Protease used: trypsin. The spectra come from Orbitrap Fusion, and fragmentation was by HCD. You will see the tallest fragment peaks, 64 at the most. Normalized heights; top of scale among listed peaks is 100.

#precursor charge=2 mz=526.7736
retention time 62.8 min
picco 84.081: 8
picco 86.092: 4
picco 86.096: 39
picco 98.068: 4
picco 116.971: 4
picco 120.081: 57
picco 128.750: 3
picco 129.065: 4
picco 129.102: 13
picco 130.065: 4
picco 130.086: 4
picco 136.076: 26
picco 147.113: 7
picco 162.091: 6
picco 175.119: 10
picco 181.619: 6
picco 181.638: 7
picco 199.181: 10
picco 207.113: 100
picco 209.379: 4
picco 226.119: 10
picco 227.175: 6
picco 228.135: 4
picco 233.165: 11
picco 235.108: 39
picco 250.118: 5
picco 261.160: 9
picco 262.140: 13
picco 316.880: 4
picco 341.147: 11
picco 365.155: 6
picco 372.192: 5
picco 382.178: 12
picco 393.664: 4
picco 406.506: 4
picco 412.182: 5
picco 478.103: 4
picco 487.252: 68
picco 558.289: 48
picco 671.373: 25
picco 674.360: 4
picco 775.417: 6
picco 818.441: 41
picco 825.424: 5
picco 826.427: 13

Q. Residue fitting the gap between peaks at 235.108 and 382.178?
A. That is a gap of 147.070, so it matches phenylalanine (F) (residue mass 147.068).

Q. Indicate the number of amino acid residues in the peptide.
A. Residues: 9.

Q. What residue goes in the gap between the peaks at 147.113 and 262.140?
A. The gap equals 115.027 and corresponds to aspartate (D), which has a residue mass of 115.027.

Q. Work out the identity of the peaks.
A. 147.113: y1, 262.140: y2, 487.252: y4, 558.289: y5, 671.373: y6, 818.441: y7, 235.108: b2, 382.178: b3, 129.102: y1-H2O, 130.086: y1-NH3, 372.192: y3-H2O, 207.113: a2, 226.119: PQ internal, 233.165: FL-CO internal, 261.160: FL internal, 341.147: PQD internal, 412.182: APQD internal, 84.081: imm. K-NH3, 86.096: imm. L/I, 120.081: imm. F

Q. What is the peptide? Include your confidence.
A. SFFLAPQDK [almost certain]

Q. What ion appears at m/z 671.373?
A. Ion y6 is the peak at m/z 671.373: the last 6 residues (LAPQDK), charge 1+.

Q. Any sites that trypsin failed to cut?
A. No missed sites.

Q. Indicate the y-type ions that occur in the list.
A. y1, y2, y4, y5, y6 and y7.